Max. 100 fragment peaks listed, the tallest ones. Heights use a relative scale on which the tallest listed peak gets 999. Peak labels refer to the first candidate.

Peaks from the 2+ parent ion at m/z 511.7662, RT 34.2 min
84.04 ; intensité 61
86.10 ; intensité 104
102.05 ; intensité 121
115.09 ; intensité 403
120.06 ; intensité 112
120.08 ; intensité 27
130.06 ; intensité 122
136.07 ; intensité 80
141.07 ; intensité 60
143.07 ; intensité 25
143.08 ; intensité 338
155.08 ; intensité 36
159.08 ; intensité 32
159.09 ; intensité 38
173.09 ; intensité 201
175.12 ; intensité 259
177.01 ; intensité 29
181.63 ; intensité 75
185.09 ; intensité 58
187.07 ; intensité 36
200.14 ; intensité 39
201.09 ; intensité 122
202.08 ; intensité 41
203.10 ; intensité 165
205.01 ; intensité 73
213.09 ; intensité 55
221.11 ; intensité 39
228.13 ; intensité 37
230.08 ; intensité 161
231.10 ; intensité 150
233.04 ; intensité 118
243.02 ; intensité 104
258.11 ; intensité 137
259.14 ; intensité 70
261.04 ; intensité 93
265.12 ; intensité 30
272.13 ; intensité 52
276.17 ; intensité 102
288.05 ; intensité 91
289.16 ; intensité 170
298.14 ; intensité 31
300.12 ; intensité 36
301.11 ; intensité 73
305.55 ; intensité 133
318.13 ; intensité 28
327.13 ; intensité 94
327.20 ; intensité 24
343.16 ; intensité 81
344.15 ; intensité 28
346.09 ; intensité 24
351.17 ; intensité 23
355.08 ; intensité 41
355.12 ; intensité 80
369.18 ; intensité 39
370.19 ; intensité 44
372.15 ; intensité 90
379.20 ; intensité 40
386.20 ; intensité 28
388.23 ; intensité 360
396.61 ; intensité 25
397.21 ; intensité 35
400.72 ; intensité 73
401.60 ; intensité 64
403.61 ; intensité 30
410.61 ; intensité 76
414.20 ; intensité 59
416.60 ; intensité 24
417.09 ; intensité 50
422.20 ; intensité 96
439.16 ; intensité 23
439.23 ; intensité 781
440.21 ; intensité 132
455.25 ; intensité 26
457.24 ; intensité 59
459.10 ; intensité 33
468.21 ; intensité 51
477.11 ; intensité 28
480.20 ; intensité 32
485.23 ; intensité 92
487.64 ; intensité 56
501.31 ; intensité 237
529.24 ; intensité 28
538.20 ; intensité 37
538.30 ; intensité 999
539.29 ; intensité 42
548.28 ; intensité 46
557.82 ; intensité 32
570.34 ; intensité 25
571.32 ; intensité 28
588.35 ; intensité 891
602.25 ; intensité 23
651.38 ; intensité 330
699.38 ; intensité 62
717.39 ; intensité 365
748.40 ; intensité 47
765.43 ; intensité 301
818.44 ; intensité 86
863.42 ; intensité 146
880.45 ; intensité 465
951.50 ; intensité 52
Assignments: {"y1": 175.12, "y2": 276.17, "y3": 439.23, "y4": 538.30, "y5": 651.38, "y6": 765.43, "y7": 880.45, "b2": 143.08, "b3": 258.11, "b4": 372.15, "b5": 485.23, "y2-NH3": 259.14, "y3-NH3": 422.20, "y6-NH3": 748.40, "y7-NH3": 863.42, "b4-NH3": 355.12, "b5-NH3": 468.21, "a2": 115.09, "a5": 457.24, "int AD-CO": 159.08, "int AD": 187.07, "int NL-CO": 200.14, "int DN-CO": 202.08, "int NL": 228.13, "int DN": 230.08, "int YT": 265.12, "int ADN": 301.11, "int NLV": 327.20, "int DNL": 343.16, "int ADNL": 414.20, "imm(L/I)": 86.10, "imm(Y)": 136.07}
Possible sequences:
  AADNLVYTR - near certain, 99%
Molecular formula: C44H71N13O15
Intensity explained: 49%
Bonds covered: 7 of 8
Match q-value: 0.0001
Measured neutral mass: 1021.518 Da
Specificity: one end was not made by the enzyme
Order taken from the database: none

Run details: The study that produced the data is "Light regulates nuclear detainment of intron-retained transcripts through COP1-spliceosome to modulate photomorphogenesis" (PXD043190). Sample species: Arabidopsis thaliana. Sample conditions: genotype: DCS1 overexpression (YFP tag); treatment: immunoprecipitation bait DCS1 (YFP tag). Protease for the digest: trypsin. MS instrument: Orbitrap Fusion | fragmentation: HCD.